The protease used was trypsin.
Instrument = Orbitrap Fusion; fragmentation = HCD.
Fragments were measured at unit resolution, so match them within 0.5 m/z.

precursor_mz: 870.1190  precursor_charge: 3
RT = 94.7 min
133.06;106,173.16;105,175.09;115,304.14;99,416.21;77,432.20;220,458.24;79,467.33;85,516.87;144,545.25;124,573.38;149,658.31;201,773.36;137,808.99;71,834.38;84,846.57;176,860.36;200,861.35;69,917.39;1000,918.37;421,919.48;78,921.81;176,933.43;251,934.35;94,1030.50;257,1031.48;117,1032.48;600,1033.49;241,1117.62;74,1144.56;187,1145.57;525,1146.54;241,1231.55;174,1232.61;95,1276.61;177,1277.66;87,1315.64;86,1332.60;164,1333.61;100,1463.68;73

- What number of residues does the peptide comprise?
  Peptide length = 23 residues.

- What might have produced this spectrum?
  TVDFRNTVVIMTSNLGSDLIQER (prob. 99%)

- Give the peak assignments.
  a2 = 173.16; y1 = 175.09; y2 = 304.14; y3 = 432.20; b8-H2O++ = 458.24; b8++ = 467.33; b9++ = 516.87; y4 = 545.25; b10++ = 573.38; y5 = 658.31; y6 = 773.36; b7 = 834.38; b15++ = 846.57; y7 = 860.36; y7 isotope = 861.35; y8 = 917.39; b8 = 933.43; b8 isotope = 934.35; y9 = 1030.50; y9 isotope = 1031.48; b9 or b19++ = 1032.48; a10 = 1117.62; y10 = 1144.56; b10 = 1145.57; b10 isotope = 1146.54; y11 = 1231.55; y11 isotope = 1232.61; b11 = 1276.61; b11 isotope = 1277.66; y12 = 1332.60; y12 isotope = 1333.61; y13 = 1463.68

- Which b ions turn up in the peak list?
  b7, b8, b9, b10, b11 and b15.

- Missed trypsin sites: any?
  It contains 1, located after R5.

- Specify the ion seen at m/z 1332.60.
  m/z 1332.60 is y12: the last 12 residues (TSNLGSDLIQER), charge 1+.

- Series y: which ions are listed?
  y1, y2, y3, y4, y5, y6, y7, y8, y9, y10, y11, y12 and y13.